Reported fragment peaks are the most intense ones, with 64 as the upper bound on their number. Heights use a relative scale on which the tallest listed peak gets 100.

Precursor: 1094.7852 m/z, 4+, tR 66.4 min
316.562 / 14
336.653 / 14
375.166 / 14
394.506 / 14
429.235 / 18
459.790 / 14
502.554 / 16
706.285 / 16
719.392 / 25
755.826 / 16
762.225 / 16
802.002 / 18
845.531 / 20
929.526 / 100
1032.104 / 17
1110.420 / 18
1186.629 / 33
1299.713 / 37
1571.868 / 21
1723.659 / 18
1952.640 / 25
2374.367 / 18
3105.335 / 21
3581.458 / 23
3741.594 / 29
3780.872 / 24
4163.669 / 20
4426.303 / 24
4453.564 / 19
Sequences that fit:
#1 VTIDGYETLIM[+15.9949]SDESTESETEQAFLSAILEQPISVSIDAK [tentative]
Measured neutral mass: 4375.112 Da
Peak assignments: 929.526 = y(9)+ | 1299.713 = y(12)+ | 1186.629 = y(11)+ | 719.392 = y(7)+ | 429.235 = b(4)+

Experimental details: The origin of the sample is Glycine max. Soy ingredients extracted in 50 mM Tris-HCl pH 8.6 with 6 M urea, 20 mM DTT, 1% PVPP; in-solution trypsin digestion, C18 spin column cleanup; LC-MS/MS top 10 data-dependent acquisition on Q Exactive Plus Orbitrap. Sample details: material: seed (soy ingredient); extract: Tris-HCl urea DTT PVPP buffer, tryptic digest. Protease for the digest: trypsin. Fragmentation: HCD.